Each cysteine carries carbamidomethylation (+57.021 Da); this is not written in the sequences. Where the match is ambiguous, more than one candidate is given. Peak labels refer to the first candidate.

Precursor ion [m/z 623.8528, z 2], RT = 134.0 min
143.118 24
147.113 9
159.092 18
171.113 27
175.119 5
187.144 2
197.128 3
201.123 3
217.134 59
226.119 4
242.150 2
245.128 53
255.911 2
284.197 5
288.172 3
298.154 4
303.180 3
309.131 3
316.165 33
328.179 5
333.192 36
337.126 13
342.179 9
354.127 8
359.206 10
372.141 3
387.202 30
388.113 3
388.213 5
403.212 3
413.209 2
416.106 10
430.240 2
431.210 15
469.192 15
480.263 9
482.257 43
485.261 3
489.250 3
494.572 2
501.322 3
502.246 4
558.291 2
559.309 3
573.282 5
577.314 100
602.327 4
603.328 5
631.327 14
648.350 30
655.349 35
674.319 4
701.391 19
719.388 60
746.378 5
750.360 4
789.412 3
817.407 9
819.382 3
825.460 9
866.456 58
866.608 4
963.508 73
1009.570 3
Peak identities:
- y4, 577.31
- y8, 963.51
- y6, 719.39
- internal-PF-CO, 217.13
- y7, 866.46
- internal-PF, 245.13
- y8++, 482.26
- y2, 333.19
- y2-NH3, 316.17
- y5, 648.35
- internal-PFAA, 387.20
- b2, 171.11
- a2, 143.12
- Imm-W, 159.09
- internal-PFW, 431.21
- y5-NH3, 631.33
- y1, 147.11
- y3, 480.26
- b3, 284.20
- internal-APFW, 502.25
Assignment: GLIPFAAPFWK (very strong)
Molecular formula: C65H91N13O12
Theoretical neutral mass: 1245.6910 Da
Mass error: +0.0 ppm
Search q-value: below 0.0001
Source protein: Amine oxidase, flavin-containing (Bd2540, Q6MK71)
Precursor neutral mass: 1245.691 Da
Probably mixed in: LTLSEMAILAGLPQAPSR, charge 3, m/z 623.35; its peaks: y1 175.12, y3 359.21, y4 430.24, y6 655.35, b7 746.38, y8 825.46

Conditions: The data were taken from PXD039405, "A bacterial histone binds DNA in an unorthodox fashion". Conditions of this sample: organism: Bdellovibrio bacteriovorus; material: cells; extract: whole cell extract; method: Q Exactive, HCD, 120 min gradient. Cleaved with trypsin. The data were collected using HCD fragmentation.